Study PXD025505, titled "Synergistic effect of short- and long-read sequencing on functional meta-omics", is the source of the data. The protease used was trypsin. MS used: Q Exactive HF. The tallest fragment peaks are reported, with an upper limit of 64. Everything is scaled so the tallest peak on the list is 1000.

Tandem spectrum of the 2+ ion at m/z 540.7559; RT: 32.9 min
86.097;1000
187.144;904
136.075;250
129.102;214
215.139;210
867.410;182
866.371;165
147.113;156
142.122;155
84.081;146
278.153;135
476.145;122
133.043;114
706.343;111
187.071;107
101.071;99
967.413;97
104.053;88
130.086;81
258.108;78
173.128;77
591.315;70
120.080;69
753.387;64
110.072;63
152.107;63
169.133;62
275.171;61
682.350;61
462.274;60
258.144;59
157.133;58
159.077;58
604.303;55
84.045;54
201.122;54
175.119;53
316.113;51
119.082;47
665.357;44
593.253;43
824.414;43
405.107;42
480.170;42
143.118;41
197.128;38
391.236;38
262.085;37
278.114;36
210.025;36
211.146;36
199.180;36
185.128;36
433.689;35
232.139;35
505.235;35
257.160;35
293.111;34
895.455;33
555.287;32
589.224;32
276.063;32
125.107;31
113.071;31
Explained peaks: 86.097 -> immonium L/I, 187.144 -> a2, 129.102 -> y1-H2O, 215.139 -> b2, 866.371 -> y7, 147.113 -> y1, 84.081 -> immonium K-NH3, 278.153 -> y2, 476.145 -> internal C(cam)DEA, 133.043 -> immonium C(cam), 706.343 -> y6, 967.413 -> y8, 104.053 -> immonium M, 130.086 -> y1-NH3, 591.315 -> y5, 462.274 -> y4, 157.133 -> internal AI-CO, 84.045 -> immonium E-H2O, 316.113 -> internal DEA, 405.107 -> internal C(cam)DE, 197.128 -> b2-H2O, 391.236 -> y3, 262.085 -> internal TC(cam), 185.128 -> internal AI, 433.689 -> y7(2+), 276.063 -> internal C(cam)D
Peptide matches:
1) LTC(cam)DEAIMK	near certain, 99%
Chemical formula: C44H77N11O16S2
Calculated monoisotopic mass: 1079.4991 Da
Precursor error: -1.7 ppm
Backbone bonds with an ion: 8 of 8
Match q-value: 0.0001